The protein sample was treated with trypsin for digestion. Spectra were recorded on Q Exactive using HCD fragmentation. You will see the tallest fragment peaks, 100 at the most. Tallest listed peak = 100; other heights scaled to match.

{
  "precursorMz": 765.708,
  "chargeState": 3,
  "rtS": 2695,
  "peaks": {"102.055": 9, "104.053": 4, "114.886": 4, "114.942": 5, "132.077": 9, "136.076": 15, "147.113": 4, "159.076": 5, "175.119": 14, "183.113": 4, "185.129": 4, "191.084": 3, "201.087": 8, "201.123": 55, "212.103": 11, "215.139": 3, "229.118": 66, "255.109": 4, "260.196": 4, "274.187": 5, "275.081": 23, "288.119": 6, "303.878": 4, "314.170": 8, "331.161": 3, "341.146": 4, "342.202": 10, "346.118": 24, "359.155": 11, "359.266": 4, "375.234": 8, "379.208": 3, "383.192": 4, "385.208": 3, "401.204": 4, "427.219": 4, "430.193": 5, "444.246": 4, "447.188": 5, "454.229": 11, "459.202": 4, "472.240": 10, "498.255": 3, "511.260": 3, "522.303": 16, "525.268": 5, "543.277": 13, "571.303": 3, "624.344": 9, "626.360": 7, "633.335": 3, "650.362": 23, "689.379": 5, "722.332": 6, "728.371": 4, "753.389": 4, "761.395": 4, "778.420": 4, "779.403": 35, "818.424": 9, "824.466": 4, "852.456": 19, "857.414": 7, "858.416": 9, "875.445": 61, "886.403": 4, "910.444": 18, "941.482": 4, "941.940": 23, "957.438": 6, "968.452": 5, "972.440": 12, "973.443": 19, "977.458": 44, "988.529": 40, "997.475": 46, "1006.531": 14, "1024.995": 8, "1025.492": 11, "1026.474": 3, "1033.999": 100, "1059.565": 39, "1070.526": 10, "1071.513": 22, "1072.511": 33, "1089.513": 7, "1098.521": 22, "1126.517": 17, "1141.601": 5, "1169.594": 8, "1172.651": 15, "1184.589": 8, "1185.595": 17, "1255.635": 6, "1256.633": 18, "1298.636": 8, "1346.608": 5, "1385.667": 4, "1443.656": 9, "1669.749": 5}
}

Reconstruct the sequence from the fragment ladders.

Charge 3+ and m/z 765.708 put the neutral mass of the precursor at 2294.102 Da.

Starting from water plus a proton (19.018), the y series reads from the C-terminus:
y1 175.119: +156.101 = R
y2 274.187: +99.068 = V
y3 375.234: +101.047 = T
y4 522.303: +147.069 = F
y5 650.362: +128.059 = Q
y6 779.403: +129.041 = E
y7 910.444: +131.041 = M
y8 997.475: +87.031 = S
y9 1126.517: +129.042 = E
y11 1346.608: +220.091 = a gap (could be G + Y, in either order)
y12 1443.656: +97.048 = P
y14 1669.749: +226.093 = a gap (could be E + P, in either order)
End of the y ladder to MH+: 625.36 = an unresolved gap

b series (read from the N-terminus; start 1.007, a proton):
b2 229.118: +228.111 = a gap (could be D + L/I, or E + V, or M + P, in either order)
b3 342.202: +113.084 = L/I
b 626.360: +284.158 = a gap (could be Q + R, in either order)
b 852.456: +226.096 = a gap (could be E + P, in either order)
b 1006.531: +154.075 = a gap (could be G + P, in either order)
b 1169.594: +163.063 = Y
b 1298.636: +129.042 = E
b 1385.667: +87.031 = S

Given the precursor mass, the b ion at 1006.531 and the y ion at 1346.608 break bonds that are 57.02 apart: G

Putting the steps together: <gap 228.111>L<gap 284.158><gap 226.096>PGYESMEQFTVR. This is not a full sequence. I and L are not distinguished.

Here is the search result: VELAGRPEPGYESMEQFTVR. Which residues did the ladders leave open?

The gap of 228.111 is VE, calculated 228.111.
The gap of 284.158 is AGR, calculated 284.160.
The gap of 226.096 is PE, calculated 226.095.
The whole peptide comes to 2294.100 Da, against 2294.102 measured.

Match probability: 99%
Peak assignments:
mz,ion
175.119,y1
274.187,y2
375.234,y3
522.303,y4
650.362,y5
779.403,y6
910.444,y7
997.475,y8
1126.517,y9
1346.608,y11
1443.656,y12
722.332,y12^2+
1669.749,y14
941.940,y16^2+
977.458,y17^2+
1033.999,y18^2+
1098.521,y19^2+
229.118,b2
342.202,b3
626.360,b6
852.456,b8
1006.531,b10
1169.594,b11
1298.636,b12
1385.667,b13
633.335,y5-NH3
761.395,y6-H2O
968.452,y17-H2O^2+
1024.995,y18-H2O^2+
1025.492,y18-NH3^2+
1089.513,y19-H2O^2+
201.123,a2
824.466,a8
1141.601,a11
185.129,int LA
314.170,int ELA
447.188,int EPGY
102.055,Imm-E
104.053,Imm-M
136.076,Imm-Y
Apparently also in the isolation window: ASAELALGENSEVLK (2+, m/z 765.90): y1 147.113, b2 159.076, y2 260.196, b4 359.155, y3 359.266, b5 472.240, b6 543.277, y6 689.379, y7 818.424, y8 875.445, y9 988.529, y10 1059.565, y11 1172.651